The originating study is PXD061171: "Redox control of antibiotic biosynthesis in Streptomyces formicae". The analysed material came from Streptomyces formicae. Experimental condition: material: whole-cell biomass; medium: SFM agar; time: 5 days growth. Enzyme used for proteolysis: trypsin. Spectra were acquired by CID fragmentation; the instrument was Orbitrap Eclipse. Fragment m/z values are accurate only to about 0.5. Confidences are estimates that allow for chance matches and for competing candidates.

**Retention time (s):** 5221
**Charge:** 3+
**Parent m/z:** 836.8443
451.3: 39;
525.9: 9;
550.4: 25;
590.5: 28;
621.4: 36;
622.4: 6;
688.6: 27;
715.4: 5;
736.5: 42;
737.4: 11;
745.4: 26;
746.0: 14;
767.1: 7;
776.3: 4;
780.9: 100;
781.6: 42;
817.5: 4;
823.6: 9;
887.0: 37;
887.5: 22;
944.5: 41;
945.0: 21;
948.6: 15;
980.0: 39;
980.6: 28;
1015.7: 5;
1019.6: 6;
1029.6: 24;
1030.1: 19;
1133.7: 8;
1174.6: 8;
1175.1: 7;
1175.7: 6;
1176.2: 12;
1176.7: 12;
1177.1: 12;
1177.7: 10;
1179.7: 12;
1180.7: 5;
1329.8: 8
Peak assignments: 451.3 y1, 550.4 y2, 621.4 y3, 736.5 y4, 948.6 y6, 1019.6 y7, 1133.7 y8, 1329.8 y10, 525.9 b4(2+), 1179.7 b5, 590.5 b5(2+), 688.6 b7(2+), 745.4 b8(2+), 780.9 b9(2+), 887.5 b11(2+), 944.5 b12(2+), 980.0 b13(2+), 1029.6 b14(2+), 817.5 y5-18, 622.4 y3 isotope, 1180.7 b5 isotope
Peptide call: (+304.21)-K(+304.21)AIEEPVNAIVDAVK(+304.21)
Match confidence: 0.99
Mass error: -1.4 ppm | Intensity explained: 66% | Cleavages seen: 9 of 14 | Protein: Cell shape-determining protein MreB (mreB, A0A291Q8E6) | Organism: Streptomyces formicae | Observed mass: 2507.511 Da